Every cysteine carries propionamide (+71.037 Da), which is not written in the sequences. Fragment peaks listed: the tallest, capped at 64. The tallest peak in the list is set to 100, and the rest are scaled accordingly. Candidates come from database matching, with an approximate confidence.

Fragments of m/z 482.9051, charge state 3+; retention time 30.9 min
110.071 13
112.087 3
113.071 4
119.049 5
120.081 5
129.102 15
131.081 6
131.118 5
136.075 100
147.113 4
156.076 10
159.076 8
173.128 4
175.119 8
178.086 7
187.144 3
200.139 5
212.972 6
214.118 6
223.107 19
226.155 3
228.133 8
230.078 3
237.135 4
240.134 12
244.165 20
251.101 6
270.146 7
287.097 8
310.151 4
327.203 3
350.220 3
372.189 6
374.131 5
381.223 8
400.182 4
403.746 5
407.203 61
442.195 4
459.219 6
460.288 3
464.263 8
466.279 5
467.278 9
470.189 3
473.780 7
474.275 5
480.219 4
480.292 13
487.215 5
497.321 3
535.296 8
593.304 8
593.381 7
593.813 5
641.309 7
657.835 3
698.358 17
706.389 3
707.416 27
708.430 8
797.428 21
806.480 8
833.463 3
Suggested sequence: YSGDNIVYKPPGH, 99%
Chemical formula: C66H95N17O20
Precursor mass error: -0.3 ppm
Bonds covered: 7 of 12
Observed mass: 1445.693 Da
Peptide ends: one end was not made by the enzyme
Order not fixed by the main ion series: Y1-S2, G3-I6, P11-G12
Annotation: y1 = 156.076 | y3 = 310.151 | y4 = 407.203 | y5 = 535.296 | y6 = 698.358 | y7 = 797.428 | b2 = 251.101 | a2 = 223.107 | int(NI-CO) = 200.139 | int(KP) = 226.155 | int(NI) = 228.133 | int(DN) = 230.078 | int(GDN) = 287.097 | int(NIV) = 327.203 | int(SGDN) = 374.131 | int(GDNI) = 400.182 | immonium H = 110.071 | immonium Y = 136.075

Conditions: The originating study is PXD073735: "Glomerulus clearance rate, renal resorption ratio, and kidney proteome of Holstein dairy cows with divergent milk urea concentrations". The biological material was derived from Bos taurus. Sample details: strain: German Holstein; material: kidney cortex and medulla; medium: total mixed ration, 15% crude protein. Digested with trypsin. The experiment used Q Exactive HF as its mass spectrometer.